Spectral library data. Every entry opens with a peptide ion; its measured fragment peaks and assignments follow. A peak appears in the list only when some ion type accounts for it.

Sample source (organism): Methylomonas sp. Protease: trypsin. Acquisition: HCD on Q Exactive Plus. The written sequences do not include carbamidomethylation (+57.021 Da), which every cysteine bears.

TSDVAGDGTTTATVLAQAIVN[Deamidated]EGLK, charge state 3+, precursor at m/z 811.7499
101.072;197 (immonium Q)|129.102;231 (y1-H2O)|
130.087;160 (y1-NH3)|143.118;269 (int. VA-CO)|
147.113;360 (y1)|157.134;102 (int. LA-CO)|
161.092;128 (a2)|171.077;97 (b2-H2O)|
171.113;159 (int. VA)|185.129;154 (int. LA)|
189.087;190 (b2)|200.103;242 (int. AQ)|
201.123;171 (int. TV)|260.197;113 (y2)|
271.140;129 (int. AQA)|286.104;254 (b3-H2O)|
302.099;126 (int. N[Deamidated]EG)|304.114;638 (b3)|
313.187;161 (int. LAQ)|317.218;399 (y3)|
375.188;246 (a4)|384.225;121 (int. LAQA)|
403.182;281 (b4)|446.263;669 (y4)|
456.208;131 (b5-H2O)|474.219;216 (b5)|
561.288;999 (y5)|660.356;641 (y6)|
773.442;474 (y7)|844.478;470 (y8)|
955.516;195 (y9-NH3)|1043.577;345 (y10)|
1156.659;211 (y11)|1160.504;188 (b13-H2O)
Posterior probability: 99%